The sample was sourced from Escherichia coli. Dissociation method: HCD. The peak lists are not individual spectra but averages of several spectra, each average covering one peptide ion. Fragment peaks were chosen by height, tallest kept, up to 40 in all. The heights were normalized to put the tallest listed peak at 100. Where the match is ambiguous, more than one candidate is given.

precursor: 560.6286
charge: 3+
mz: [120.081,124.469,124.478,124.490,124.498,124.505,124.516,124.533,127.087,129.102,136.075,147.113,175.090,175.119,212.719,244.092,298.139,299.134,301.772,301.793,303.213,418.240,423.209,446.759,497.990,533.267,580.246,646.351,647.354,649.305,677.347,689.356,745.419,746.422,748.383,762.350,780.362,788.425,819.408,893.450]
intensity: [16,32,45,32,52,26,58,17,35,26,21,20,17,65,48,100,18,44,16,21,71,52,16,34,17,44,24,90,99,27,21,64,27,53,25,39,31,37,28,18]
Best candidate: no peptide assigned